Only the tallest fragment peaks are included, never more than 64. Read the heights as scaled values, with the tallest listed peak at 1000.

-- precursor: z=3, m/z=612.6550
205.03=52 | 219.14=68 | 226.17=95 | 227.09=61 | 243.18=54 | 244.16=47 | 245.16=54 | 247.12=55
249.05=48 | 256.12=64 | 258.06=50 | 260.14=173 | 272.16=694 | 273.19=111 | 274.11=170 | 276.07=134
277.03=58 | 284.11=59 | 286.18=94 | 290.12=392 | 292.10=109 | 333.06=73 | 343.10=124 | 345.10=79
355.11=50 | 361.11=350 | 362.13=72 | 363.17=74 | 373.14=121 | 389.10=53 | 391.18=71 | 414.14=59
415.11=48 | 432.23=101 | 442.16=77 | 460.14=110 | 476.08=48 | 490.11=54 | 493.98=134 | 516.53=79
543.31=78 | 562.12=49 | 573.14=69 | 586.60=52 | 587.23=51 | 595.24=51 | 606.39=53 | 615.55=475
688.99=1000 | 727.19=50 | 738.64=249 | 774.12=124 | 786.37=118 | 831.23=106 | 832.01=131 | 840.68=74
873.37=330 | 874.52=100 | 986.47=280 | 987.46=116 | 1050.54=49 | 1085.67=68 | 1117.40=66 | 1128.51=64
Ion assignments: 260.14 y2, 389.10 y3, 786.37 y7, 873.37 y8, 986.47 y9, 493.98 y9^2, 1085.67 y10, 543.31 y10^2, 615.55 y12^2, 688.99 y13^2, 738.64 y14^2, 774.12 y15^2, 831.23 y16^2, 290.12 b3, 361.11 b4, 460.14 b5, 1050.54 b11, 243.18 y2-NH3, 343.10 b4-H2O, 442.16 b5-H2O, 432.23 a5, 362.13 b4 M+1, 874.52 y8 M+1, 987.46 y9 M+1
Leading candidate: SSDAVFGSVISGRPSELK 0.99
Mods: none | Explained intensity: 58% | Backbone bonds with an ion: 11 of 17 | Source protein: Plipastatin synthase subunit C (ppsC, P39847) | Residues: 269-286 | Species: Bacillus subtilis

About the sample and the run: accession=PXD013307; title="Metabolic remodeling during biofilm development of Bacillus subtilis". The analysed material came from Bacillus subtilis subsp. subtilis NCIB 3610 = ATCC 6051 = DSM 10. Sample details: strain: NCIB 3610; material: pellicle biofilm cells; time: 28 h. Digestion of the proteins employed trypsin. Fragmentation method: HCD. MS2 resolution: low (0.5 m/z tolerance).